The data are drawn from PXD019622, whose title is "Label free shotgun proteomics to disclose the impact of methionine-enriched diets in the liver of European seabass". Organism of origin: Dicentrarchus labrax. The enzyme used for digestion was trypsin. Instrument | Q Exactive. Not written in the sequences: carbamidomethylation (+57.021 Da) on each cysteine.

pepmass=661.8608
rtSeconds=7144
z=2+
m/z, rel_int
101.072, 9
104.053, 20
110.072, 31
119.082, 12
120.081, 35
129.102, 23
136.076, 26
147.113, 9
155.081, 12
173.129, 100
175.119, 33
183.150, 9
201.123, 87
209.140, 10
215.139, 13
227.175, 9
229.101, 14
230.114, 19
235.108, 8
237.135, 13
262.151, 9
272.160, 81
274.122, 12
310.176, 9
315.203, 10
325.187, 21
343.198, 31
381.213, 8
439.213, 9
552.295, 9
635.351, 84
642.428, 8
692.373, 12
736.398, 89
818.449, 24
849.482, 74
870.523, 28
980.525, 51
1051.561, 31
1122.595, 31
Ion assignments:
175.119 y1
262.151 y2
635.351 y5
736.398 y6
849.482 y7
980.525 y8
1051.561 y9
1122.595 y10
201.123 b2
272.160 b3
343.198 b4
325.187 b4-18
173.129 a2
315.203 a4
215.139 int(LT)
274.122 int(AAM)
104.053 imm. M
136.076 imm. Y
Best candidate: SLAAMLTPYISR (firm)
PTMs: none
Mass error: +0.5 ppm
Matched intensity: 72%
Bonds covered: 8 of 11
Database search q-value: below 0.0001
Neutral mass: 1321.707 Da
Order not fixed by the main ion series: S1-L2, P8-I10